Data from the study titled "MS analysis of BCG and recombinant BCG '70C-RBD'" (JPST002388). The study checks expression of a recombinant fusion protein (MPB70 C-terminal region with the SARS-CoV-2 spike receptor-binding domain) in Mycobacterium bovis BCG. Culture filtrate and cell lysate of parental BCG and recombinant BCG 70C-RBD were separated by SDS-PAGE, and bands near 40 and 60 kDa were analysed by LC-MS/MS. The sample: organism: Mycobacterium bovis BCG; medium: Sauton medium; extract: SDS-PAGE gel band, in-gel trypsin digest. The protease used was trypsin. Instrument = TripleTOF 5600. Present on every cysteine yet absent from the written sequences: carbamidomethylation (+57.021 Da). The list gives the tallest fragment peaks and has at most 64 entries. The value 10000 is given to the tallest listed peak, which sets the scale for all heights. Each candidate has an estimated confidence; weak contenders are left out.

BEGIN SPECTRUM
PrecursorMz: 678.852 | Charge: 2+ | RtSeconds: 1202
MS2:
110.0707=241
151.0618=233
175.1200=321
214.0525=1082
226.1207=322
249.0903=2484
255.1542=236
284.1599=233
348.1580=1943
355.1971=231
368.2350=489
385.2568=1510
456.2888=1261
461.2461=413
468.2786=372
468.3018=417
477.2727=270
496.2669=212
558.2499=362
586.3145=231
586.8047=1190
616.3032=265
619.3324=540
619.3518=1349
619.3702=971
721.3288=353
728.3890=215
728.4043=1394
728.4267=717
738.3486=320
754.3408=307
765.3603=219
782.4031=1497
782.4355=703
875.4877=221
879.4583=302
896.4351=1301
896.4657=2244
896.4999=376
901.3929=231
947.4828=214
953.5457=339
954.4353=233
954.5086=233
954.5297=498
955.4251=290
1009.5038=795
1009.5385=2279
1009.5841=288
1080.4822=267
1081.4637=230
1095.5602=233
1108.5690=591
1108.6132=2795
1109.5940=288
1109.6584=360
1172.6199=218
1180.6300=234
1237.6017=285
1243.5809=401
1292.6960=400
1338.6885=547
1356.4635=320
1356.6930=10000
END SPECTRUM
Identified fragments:
y1	175.1200
y3	385.2568
y4	456.2888
y5	619.3518
y6	782.4355
y7	896.4657
y8	1009.5385
y9	1108.6132
b2	249.0903
b3	348.1580
b4	461.2461
b6	738.3486
b7	901.3929
y3-NH3	368.2350
y7-NH3	879.4583
b3-CH4SO	284.1599
b5-NH3	558.2499
b6-NH3	721.3288
b8-H2O	954.4353
b8-NH3	955.4251
parent	1356.6930
Assignment: TM(+15.99)VLNYYAPLR
ID confidence: 99%
Other possibilities: n/a
Elemental formula: C62H97N15O17S
Calculated mass: 1355.6908 Da
Matched intensity: 60%
Bonds covered: 8 of 10
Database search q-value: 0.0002
Neutral mass: 1355.689 Da
Residues the ladder does not order: T1-M2, P9-L10